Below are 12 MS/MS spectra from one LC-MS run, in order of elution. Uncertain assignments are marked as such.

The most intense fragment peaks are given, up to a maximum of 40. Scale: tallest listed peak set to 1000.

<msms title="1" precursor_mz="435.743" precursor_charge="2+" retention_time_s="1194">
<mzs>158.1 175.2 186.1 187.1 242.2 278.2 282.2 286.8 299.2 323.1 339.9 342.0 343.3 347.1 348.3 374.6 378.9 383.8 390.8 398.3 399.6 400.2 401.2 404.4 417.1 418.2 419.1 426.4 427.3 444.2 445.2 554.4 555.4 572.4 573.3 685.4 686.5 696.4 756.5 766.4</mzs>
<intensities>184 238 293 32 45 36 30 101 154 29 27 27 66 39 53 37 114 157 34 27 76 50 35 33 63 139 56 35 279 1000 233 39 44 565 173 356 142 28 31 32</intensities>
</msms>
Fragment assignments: {"175.2": "y1 +R", "347.1": "y3 +GD", "444.2": "y4 +P", "572.4": "y5 +K", "286.8": "y5 2+", "685.4": "y6 +I", "343.3": "y6 2+", "756.5": "y7 +A", "378.9": "y7 2+", "186.1": "b2 +NA", "299.2": "b3 +I", "696.4": "b7", "554.4": "y5-H2O", "555.4": "y5-NH3", "282.2": "b3-NH3", "158.1": "a2 or y1-NH3", "445.2": "y4 13C", "573.3": "y5 13C", "686.5": "y6 13C"}
Putative peptide: NAIKPGDR
Reliability: near certain
Formula: C36H63N13O12 | Calculated monoisotopic mass: 869.4719 Da | Explained intensity: 75% | Bonds covered: 6 of 7

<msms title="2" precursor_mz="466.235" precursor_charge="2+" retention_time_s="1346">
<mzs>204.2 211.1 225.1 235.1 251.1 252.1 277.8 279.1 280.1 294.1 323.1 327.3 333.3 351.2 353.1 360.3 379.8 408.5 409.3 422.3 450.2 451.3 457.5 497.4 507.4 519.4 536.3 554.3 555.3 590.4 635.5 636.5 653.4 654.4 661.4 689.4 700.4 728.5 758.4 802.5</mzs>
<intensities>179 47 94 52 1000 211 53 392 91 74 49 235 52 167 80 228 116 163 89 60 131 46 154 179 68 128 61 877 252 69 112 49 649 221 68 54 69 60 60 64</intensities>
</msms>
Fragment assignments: {"204.2": "y2 +GK", "360.3": "y4 +GV", "497.4": "y5 +H", "554.3": "y6 +G", "653.4": "y7 +V", "327.3": "y7 2+", "279.1": "b2 +DY", "728.5": "b7", "536.3": "y6-H2O", "251.1": "a2", "700.4": "a7", "457.5": "precursor-H2O 2+", "555.3": "y6 13C", "654.4": "y7 13C"}
Putative peptide: DYVGHGVGK
Reliability: near certain
Formula: C41H62N12O13 | Calculated monoisotopic mass: 930.4559 Da | Explained intensity: 67% | Bonds covered: 5 of 8

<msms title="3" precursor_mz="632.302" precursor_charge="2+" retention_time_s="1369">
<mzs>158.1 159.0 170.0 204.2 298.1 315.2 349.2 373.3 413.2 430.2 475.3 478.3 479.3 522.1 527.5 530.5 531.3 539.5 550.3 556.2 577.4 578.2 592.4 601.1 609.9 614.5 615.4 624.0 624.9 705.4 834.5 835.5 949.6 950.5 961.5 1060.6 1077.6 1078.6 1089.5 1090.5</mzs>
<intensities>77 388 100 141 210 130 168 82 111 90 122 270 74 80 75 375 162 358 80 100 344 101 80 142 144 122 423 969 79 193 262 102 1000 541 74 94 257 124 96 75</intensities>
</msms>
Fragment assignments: {"349.2": "y3 +SSR", "478.3": "y4 +E", "577.4": "y5 +V", "705.4": "y6 +K", "834.5": "y7 +E", "949.6": "y8 +D", "475.3": "y8 2+", "1077.6": "y9 +Q", "539.5": "y9 2+", "315.2": "b2 +WQ", "430.2": "b3 +D", "1089.5": "b9", "158.1": "y1-NH3", "1060.6": "y9-NH3", "530.5": "y9-H2O 2+", "298.1": "b2-NH3", "413.2": "b3-NH3", "479.3": "y4 13C", "578.2": "y5 13C", "835.5": "y7 13C", "950.5": "y8 13C", "1078.6": "y9 13C", "1090.5": "b9 13C"}
Putative peptide: WQDEKVESSR
Reliability: near certain
Formula: C53H82N16O20 | Calculated monoisotopic mass: 1262.5891 Da | Explained intensity: 61% | Bonds covered: 8 of 9

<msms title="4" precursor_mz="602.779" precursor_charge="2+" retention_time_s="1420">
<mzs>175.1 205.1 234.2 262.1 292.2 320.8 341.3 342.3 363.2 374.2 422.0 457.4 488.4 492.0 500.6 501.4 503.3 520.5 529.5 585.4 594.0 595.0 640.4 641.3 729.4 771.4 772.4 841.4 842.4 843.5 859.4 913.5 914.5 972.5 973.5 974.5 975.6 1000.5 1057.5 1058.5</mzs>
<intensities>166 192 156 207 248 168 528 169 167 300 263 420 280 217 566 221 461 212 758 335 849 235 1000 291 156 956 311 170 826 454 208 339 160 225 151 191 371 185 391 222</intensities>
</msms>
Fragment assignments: {"175.1": "y1 +R", "374.2": "y3 +AQ", "503.3": "y4 +E", "640.4": "y5 +H", "320.8": "y5 2+", "771.4": "y6 +M", "842.4": "y7 +A", "422.0": "y7 2+", "913.5": "y8 +A", "457.4": "y8 2+", "1000.5": "y9 +S", "1057.5": "y10 +G", "529.5": "y10 2+", "205.1": "b2 +FG", "292.2": "b3 +S", "363.2": "b4 +A", "492.0": "y9-H2O 2+", "520.5": "y10-H2O 2+", "594.0": "precursor-H2O 2+", "641.3": "y5 13C", "772.4": "y6 13C", "843.5": "y7 13C", "914.5": "y8 13C", "1058.5": "y10 13C"}
Putative peptide: FGSAAMHEAQR
Reliability: near certain
Formula: C50H77N17O16S | Calculated monoisotopic mass: 1203.5455 Da | Explained intensity: 70% | Bonds covered: 9 of 10

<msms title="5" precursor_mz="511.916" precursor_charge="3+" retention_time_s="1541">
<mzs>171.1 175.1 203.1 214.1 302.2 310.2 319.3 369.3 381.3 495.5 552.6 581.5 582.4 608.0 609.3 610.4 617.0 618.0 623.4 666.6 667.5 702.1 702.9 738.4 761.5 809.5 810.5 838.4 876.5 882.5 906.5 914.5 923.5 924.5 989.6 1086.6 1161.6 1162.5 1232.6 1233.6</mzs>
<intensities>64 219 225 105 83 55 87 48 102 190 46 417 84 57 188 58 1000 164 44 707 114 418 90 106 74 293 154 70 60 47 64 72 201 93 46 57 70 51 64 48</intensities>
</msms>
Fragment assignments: {"319.3": "y3 +ATK", "761.5": "y7", "381.3": "y7 2+", "876.5": "y8 +D", "989.6": "y9 +L", "495.5": "y9 2+", "1161.6": "y11 +GD", "581.5": "y11 2+", "1232.6": "y12 +A", "617.0": "y12 2+", "666.6": "y13 2+ +V", "702.1": "y14 2+ +A", "203.1": "b2 +MA", "302.2": "b3 +V", "1086.6": "y10-H2O", "608.0": "y12-H2O 2+", "175.1": "a2", "1162.5": "y11 13C", "1233.6": "y12 13C"}
Putative peptide: MAVAGDLDNRGDATK
Reliability: near certain
Formula: C61H104N20O24S | Calculated monoisotopic mass: 1532.7253 Da | Explained intensity: 65% | Bonds covered: 8 of 14

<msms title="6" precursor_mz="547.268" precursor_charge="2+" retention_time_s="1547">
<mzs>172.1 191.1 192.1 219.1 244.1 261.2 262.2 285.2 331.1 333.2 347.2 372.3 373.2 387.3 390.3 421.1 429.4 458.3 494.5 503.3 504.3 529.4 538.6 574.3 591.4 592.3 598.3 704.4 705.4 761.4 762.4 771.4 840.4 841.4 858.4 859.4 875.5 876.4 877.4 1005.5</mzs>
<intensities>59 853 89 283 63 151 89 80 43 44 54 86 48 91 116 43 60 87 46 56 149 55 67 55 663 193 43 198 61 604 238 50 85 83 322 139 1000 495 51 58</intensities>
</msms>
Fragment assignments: {"261.2": "y2 +NK", "504.3": "y4 +NE", "591.4": "y5 +S", "761.4": "y7 +GL", "875.5": "y8 +N", "219.1": "b2 +AF", "333.2": "b3 +N", "503.3": "b5 +GL", "244.1": "y2-NH3", "574.3": "y5-NH3", "858.4": "y8-NH3", "429.4": "y8-H2O 2+", "1005.5": "y9-NH3", "191.1": "a2", "372.3": "b4-H2O or y3-H2O", "390.3": "y3 or b4", "704.4": "y6 or b7", "592.3": "y5 13C", "762.4": "y7 13C", "859.4": "y8-NH3 13C", "876.4": "y8 13C"}
Putative peptide: AFNGLSNENK
Reliability: near certain
Formula: C46H72N14O17 | Calculated monoisotopic mass: 1092.5200 Da | Explained intensity: 83% | Bonds covered: 5 of 9

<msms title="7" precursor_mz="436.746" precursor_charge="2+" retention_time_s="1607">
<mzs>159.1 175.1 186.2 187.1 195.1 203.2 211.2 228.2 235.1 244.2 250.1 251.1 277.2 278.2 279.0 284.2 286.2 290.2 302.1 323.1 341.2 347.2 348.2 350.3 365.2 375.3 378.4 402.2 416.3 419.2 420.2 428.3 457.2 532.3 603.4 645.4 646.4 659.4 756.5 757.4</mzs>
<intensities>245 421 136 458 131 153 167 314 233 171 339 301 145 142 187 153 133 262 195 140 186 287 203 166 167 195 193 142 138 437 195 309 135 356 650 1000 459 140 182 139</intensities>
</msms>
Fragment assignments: {"175.1": "y1 +R", "290.2": "y2 +D", "419.2": "y3 +E", "532.3": "y4 +I", "645.4": "y5 +I", "228.2": "b2 +VQ", "341.2": "b3 +I", "211.2": "b2-NH3", "323.1": "y5 2+ or b3-H2O", "646.4": "y5 13C"}
Putative peptide: VQIIEDR
Reliability: very likely
Formula: C37H65N11O13 | Calculated monoisotopic mass: 871.4763 Da | Explained intensity: 37% | Bonds covered: 5 of 6

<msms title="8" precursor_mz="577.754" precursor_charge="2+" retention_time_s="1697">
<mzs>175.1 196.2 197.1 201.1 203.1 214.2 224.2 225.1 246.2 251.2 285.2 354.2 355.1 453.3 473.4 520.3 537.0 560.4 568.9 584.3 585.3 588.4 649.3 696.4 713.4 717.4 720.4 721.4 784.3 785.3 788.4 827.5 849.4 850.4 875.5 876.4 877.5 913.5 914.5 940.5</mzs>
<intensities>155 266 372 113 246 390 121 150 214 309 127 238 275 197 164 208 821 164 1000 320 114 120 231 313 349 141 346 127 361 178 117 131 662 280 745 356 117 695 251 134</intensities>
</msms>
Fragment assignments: {"175.1": "y1 +R", "453.3": "y3 +M(+15.99)M", "584.3": "y4 +M", "713.4": "y5 +E", "784.3": "y6 +A", "913.5": "y7 +E", "849.4": "b7", "224.2": "b2-H2O", "225.1": "b2-NH3", "354.2": "b3-NH3", "214.2": "a2", "568.9": "precursor-H2O 2+", "585.3": "y4 13C", "785.3": "y6 13C", "850.4": "b7 13C", "914.5": "y7 13C"}
Putative peptide: QIEAEMM(+15.99)MR
Reliability: toss-up
Other candidates: QIEAEMMM(+15.99)R (long shot); QIEAEM(+15.99)MMR (long shot)

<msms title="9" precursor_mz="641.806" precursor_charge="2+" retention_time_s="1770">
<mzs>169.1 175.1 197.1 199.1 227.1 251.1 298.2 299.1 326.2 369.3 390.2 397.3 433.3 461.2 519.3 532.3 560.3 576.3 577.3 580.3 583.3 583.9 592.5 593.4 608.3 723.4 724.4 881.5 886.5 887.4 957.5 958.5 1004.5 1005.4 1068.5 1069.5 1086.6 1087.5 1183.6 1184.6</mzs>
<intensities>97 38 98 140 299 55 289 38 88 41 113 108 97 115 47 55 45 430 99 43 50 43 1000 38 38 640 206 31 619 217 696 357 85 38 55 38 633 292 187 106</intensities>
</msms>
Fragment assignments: {"175.1": "y1 +R", "390.2": "y4 +SGA", "519.3": "y5 +E", "576.3": "y6 +G", "723.4": "y7 +F", "886.5": "y8 +Y", "957.5": "y9 +A", "1086.6": "y10 +E", "1183.6": "y11 +P", "592.5": "y11 2+", "197.1": "b2 +VP", "326.2": "b3 +E", "397.3": "b4 +A", "560.3": "b5 +Y", "1068.5": "y10-H2O", "583.3": "y11-H2O 2+", "169.1": "a2", "298.2": "a3", "369.3": "a4", "532.3": "a5", "577.3": "y6 13C", "724.4": "y7 13C", "887.4": "y8 13C", "958.5": "y9 13C", "1087.5": "y10 13C", "1184.6": "y11 13C"}
Putative peptide: VPEAYFGESGAR
Reliability: near certain
Formula: C57H83N15O19 | Calculated monoisotopic mass: 1281.5990 Da | Explained intensity: 86% | Bonds covered: 9 of 11

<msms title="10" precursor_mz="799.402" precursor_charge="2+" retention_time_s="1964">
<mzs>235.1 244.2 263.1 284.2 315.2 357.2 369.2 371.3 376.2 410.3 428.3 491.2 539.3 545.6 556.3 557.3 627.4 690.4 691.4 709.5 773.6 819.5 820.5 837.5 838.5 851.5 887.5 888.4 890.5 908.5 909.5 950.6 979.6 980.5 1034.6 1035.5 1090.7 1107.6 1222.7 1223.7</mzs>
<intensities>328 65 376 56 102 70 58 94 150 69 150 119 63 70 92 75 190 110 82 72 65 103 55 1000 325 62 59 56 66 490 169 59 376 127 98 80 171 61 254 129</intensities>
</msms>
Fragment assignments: {"284.2": "y2 +HK", "371.3": "y3 +S", "428.3": "y4 +G", "556.3": "y5 +Q", "627.4": "y6 +A", "837.5": "y8 +PL", "908.5": "y9 +A", "979.6": "y10 +A", "1107.6": "y11 +Q", "1222.7": "y12 +D", "263.1": "b2 +DF", "376.2": "b3 +L", "491.2": "b4 +D", "690.4": "b6 +QA", "539.3": "y5-NH3", "819.5": "y8-H2O", "890.5": "y9-H2O", "1090.7": "y11-NH3", "235.1": "a2", "838.5": "y8 13C", "909.5": "y9 13C", "980.5": "y10 13C", "1223.7": "y12 13C"}
Putative peptide: DFLDQAAPLAQGSHK
Reliability: near certain
Formula: C70H108N20O23 | Calculated monoisotopic mass: 1596.7896 Da | Explained intensity: 81% | Bonds covered: 11 of 14

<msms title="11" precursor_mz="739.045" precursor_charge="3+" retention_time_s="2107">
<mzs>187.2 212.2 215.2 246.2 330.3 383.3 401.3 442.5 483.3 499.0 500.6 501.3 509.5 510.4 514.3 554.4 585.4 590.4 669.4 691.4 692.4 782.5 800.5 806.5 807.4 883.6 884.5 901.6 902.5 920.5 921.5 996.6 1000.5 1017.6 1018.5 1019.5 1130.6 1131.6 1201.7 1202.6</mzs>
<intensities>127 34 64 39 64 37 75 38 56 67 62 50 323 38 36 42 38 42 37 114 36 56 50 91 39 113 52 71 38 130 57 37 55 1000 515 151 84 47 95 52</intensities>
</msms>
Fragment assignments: {"246.2": "y2 +AR", "590.4": "y5 +TNE", "691.4": "y6 +T", "806.5": "y7 +D", "920.5": "y8 +N", "1017.6": "y9 +P", "509.5": "y9 2+", "1130.6": "y10 +I", "1201.7": "y11 +A", "215.2": "b2 +TL", "330.3": "b3 +D", "401.3": "b4 +A", "514.3": "b5 +I", "585.4": "b6 +A", "800.5": "b9 +SGA", "901.6": "b10 +T", "1000.5": "y9-NH3", "383.3": "b4-H2O", "782.5": "b9-H2O", "883.6": "b10-H2O", "996.6": "b11-H2O", "499.0": "b11-H2O 2+", "187.2": "a2", "692.4": "y6 13C", "807.4": "y7 13C", "884.5": "b10-H2O 13C", "921.5": "y8 13C", "1018.5": "y9 13C", "1131.6": "y10 13C", "1202.6": "y11 13C"}
Putative peptide: TLDAIASGATIAIPNDTTNEAR
Reliability: near certain
Formula: C92H155N27O36 | Calculated monoisotopic mass: 2214.1128 Da | Explained intensity: 87% | Bonds covered: 15 of 21

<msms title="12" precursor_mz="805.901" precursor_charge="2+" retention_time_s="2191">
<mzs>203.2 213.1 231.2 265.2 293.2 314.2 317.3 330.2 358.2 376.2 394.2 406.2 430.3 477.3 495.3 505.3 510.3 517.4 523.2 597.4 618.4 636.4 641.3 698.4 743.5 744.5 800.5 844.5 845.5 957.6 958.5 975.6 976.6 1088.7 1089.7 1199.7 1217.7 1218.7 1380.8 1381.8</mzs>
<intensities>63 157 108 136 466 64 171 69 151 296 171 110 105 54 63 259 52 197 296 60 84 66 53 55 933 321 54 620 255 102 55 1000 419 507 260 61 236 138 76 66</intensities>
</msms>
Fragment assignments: {"317.3": "y3 +GLK", "430.3": "y4 +I", "517.4": "y5 +S", "743.5": "y7 +PE", "844.5": "y8 +T", "975.6": "y9 +M", "1088.7": "y10 +I", "1217.7": "y11 +E", "1380.8": "y12 +Y", "231.2": "b2 +ET", "394.2": "b3 +Y", "523.2": "b4 +E", "636.4": "b5 +I", "957.6": "y9-H2O", "1199.7": "y11-H2O", "213.1": "b2-H2O", "376.2": "b3-H2O", "505.3": "b4-H2O", "618.4": "b5-H2O", "203.2": "a2", "495.3": "a4", "744.5": "y7 13C", "845.5": "y8 13C", "976.6": "y9 13C", "1089.7": "y10 13C", "1218.7": "y11 13C", "1381.8": "y12 13C"}
Putative peptide: ETYEIMTPESIGLK
Reliability: near certain
Formula: C71H115N15O25S | Calculated monoisotopic mass: 1609.7909 Da | Explained intensity: 84% | Bonds covered: 9 of 13

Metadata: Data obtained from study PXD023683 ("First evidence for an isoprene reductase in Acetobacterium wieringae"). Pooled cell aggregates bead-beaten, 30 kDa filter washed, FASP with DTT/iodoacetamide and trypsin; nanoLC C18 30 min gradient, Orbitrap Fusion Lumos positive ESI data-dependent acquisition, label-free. Proteolysis was carried out with trypsin. Data were collected with HCD fragmentation on Orbitrap Fusion Lumos. Fragment tolerance: 0.5 m/z.